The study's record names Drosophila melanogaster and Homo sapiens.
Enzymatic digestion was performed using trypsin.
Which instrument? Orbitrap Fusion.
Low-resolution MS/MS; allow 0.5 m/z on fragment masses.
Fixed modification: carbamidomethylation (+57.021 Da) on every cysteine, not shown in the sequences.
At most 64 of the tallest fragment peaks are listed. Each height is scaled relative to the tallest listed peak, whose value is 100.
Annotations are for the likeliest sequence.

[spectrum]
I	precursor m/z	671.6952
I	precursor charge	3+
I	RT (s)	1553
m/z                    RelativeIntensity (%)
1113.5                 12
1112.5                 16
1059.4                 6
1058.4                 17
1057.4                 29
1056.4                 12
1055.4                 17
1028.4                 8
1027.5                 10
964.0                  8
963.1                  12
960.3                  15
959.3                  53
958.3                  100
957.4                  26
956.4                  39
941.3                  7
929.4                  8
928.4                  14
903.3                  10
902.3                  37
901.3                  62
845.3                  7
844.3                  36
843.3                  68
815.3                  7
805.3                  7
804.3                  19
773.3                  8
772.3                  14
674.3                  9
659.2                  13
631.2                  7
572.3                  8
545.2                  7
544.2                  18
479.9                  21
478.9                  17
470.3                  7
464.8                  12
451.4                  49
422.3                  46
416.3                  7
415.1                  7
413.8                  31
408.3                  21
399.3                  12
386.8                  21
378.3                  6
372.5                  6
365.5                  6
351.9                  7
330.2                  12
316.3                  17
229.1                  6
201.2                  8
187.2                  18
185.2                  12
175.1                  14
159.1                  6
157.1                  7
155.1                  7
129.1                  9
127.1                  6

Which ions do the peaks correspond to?
175.1 y1; 330.2 b5(2+); 386.8 b6(2+); 422.3 b7(2+); 451.4 y7(2+); 478.9 b8(2+); 479.9 y8(2+); 544.2 y4; 545.2 y4 M+1; 631.2 a5; 659.2 b5; 772.3 b6; 773.3 b6 M+1; 804.3 y6; 805.3 y6 M+1; 815.3 a7; 843.3 b7; 844.3 b7 M+1; 901.3 y7; 902.3 y7 M+1; 941.3 y8-17; 956.4 b8; 957.4 b8 M+1; 958.3 y8; 959.3 y8 M+1; 1055.4 b9; 1056.4 b9 M+1; 1057.4 y9; 1058.4 y9 M+1; 1112.5 b10; 1113.5 b10 M+1

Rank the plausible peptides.
QRNPYLALVGPMEQQLR
Certainty: near certain

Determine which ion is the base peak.
Assignment for m/z 958.3: y8, i.e. the last 8 residues (GPMEQQLR), charge 1+.

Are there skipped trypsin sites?
missed=1; after R2.